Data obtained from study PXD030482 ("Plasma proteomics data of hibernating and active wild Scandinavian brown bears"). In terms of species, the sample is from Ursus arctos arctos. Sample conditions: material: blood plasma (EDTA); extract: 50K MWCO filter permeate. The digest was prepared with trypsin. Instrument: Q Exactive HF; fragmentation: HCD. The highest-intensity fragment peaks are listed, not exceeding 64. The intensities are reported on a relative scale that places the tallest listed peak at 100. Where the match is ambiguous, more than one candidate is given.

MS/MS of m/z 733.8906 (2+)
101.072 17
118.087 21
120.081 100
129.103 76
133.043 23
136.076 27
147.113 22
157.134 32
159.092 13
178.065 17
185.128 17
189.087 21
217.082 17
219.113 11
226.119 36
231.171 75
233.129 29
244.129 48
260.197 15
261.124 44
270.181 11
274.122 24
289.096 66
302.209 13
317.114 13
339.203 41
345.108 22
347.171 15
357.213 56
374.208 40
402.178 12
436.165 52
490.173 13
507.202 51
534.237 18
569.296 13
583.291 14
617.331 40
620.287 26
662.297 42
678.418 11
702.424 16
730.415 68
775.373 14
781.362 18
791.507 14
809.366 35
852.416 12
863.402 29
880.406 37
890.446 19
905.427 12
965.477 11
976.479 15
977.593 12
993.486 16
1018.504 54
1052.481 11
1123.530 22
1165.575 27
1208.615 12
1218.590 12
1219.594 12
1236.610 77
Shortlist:
#1 DKLPYIC[+57.0215]QFAIV (confidence 99%)
Error: +1.9 ppm
Share of listed intensity explained: 71%
Bonds covered: 9 of 11
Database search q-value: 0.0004
From protein: Tetranectin (CLEC3B, A0A384D5Y5)
Location: 191-202
Neutral mass: 1465.767 Da
Residues whose order the peaks leave open: D1-K2, P4-Y5
Peak annotations:
* 101.07 = imm Q
* 118.09 = y1
* 120.08 = imm F
* 133.04 = imm C(cam)
* 136.08 = imm Y
* 157.13 = AI-CO internal
* 185.13 = AI internal
* 219.11 = FA internal
* 226.12 = b2-H2O
* 231.17 = y2
* 233.13 = PY-CO internal
* 244.13 = b2
* 261.12 = PY internal
* 274.12 = IC[+57.0215] internal
* 289.10 = C[+57.0215]Q internal
* 302.21 = y3
* 339.20 = b3-H2O
* 347.17 = QFA internal
* 357.21 = b3
* 374.21 = LPY internal
* 436.17 = C[+57.0215]QF internal
* 507.20 = C[+57.0215]QFA internal
* 534.24 = PYIC[+57.0215] internal
* 583.29 = b9++
* 617.33 = b5
* 662.30 = PYIC[+57.0215]Q internal
* 702.42 = a6
* 730.42 = b6
* 809.37 = PYIC[+57.0215]QF internal
* 890.45 = b7
* 1018.50 = b8
* 1165.58 = b9
* 1208.62 = a10
* 1218.59 = b10-H2O
* 1219.59 = b10-NH3
* 1236.61 = b10